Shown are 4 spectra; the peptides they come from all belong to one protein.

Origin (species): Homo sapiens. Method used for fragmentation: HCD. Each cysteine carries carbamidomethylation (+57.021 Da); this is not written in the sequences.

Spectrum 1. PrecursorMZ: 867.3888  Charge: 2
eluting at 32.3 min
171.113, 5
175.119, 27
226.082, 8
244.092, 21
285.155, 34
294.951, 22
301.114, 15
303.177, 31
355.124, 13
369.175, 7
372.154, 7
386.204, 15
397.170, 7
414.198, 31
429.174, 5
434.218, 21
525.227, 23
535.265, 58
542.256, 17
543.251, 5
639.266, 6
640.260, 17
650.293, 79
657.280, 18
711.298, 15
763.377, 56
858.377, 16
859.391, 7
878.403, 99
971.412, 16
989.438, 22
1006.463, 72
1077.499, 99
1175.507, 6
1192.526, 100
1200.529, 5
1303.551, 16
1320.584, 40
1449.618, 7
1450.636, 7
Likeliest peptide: LGNEQDAQDLDTMQR (99%)
Peak annotations: {"y1": 175.119, "y2": 303.177, "y3": 434.218, "y4": 535.265, "y5": 650.293, "y6": 763.377, "y7": 878.403, "y8": 1006.463, "y9": 1077.499, "y10": 1192.526, "y11": 1320.584, "y12": 1449.618, "b2": 171.113, "b3": 285.155, "b4": 414.198, "b5": 542.256, "b6": 657.280, "b9": 971.412, "y8-NH3": 989.438, "y10-NH3": 1175.507, "y11-NH3": 1303.551, "b4-NH3": 397.170, "b5-NH3": 525.227, "b6-NH3": 640.260, "b7-NH3": 711.298, "a4": 386.204, "internal NE-H2O": 226.082, "internal NE": 244.092, "internal GNE": 301.114, "internal NEQ": 372.154, "internal GNEQ": 429.174}

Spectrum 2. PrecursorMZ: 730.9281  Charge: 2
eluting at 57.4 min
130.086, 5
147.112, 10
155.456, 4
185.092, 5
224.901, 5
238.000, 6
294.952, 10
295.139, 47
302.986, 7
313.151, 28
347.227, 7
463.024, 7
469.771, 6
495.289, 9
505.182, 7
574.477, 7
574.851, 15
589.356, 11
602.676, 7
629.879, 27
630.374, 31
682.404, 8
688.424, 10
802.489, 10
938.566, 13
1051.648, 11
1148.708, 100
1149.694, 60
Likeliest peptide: PSQPLHIVLESLK (99%)
Peak annotations: {"y1": 147.112, "y3": 347.227, "y5": 589.356, "y6": 688.424, "y8": 938.566, "y9": 1051.648, "y10": 1148.708, "y10++": 574.851, "y12++": 682.404, "b2": 185.092, "b3": 313.151, "y1-NH3": 130.086, "y11-H2O++": 629.879, "y11-NH3++": 630.374, "b3-H2O": 295.139}

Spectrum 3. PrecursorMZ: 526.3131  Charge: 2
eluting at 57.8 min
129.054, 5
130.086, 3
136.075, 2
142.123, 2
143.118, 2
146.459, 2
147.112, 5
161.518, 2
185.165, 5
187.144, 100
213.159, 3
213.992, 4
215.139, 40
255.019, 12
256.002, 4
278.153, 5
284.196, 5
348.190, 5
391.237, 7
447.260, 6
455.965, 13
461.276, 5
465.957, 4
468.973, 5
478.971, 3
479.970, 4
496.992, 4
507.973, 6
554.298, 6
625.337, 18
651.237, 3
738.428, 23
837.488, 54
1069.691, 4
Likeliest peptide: TIVIAYLMK (99%)
Peak annotations: {"y1": 147.112, "y2": 278.153, "y3": 391.237, "y4": 554.298, "y5": 625.337, "y6": 738.428, "y7": 837.488, "b2": 215.139, "y1-NH3": 130.086, "a2": 187.144, "internal IV-CO": 185.165, "internal IV": 213.159, "internal VIA": 284.196, "internal IAY": 348.190, "internal VIAY": 447.260, "internal IAYL": 461.276, "Y immonium": 136.075}

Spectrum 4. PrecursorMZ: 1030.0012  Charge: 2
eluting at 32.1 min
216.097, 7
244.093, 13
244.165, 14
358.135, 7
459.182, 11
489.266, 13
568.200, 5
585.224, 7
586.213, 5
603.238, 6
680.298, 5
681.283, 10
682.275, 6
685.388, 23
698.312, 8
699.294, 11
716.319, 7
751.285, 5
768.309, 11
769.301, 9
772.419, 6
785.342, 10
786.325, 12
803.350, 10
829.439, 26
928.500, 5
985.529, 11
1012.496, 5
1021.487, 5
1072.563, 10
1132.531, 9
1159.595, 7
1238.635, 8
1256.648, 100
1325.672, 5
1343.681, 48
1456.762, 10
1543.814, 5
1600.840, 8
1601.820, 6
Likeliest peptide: NENTGSLSPSSGVGSPVSGTPK (99%)
Peak annotations: {"y2": 244.165, "y5": 489.266, "y7": 685.388, "y8": 772.419, "y9": 829.439, "y10": 928.500, "y11": 985.529, "y12": 1072.563, "y13": 1159.595, "y14": 1256.648, "y15": 1343.681, "y16": 1456.762, "b2": 244.093, "b3": 358.135, "b4": 459.182, "b6": 603.238, "b7": 716.319, "b8": 803.350, "y14-H2O": 1238.635, "y15-H2O": 1325.672, "b6-H2O": 585.224, "b6-NH3": 586.213, "b7-H2O": 698.312, "b7-NH3": 699.294, "b8-H2O": 785.342, "b8-NH3": 786.325, "a2": 216.097, "precursor-NH3++": 1021.487}

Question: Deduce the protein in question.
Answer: Dual specificity protein phosphatase 10 (DUSP10, Q9Y6W6).

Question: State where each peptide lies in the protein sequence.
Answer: NENTGSLSPSSGVGSPVSGTPK (121-142), PSQPLHIVLESLK (248-260), LGNEQDAQDLDTMQR (331-345), TIVIAYLMK (417-425).

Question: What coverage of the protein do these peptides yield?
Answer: 59 of 482 residues, which is 12%.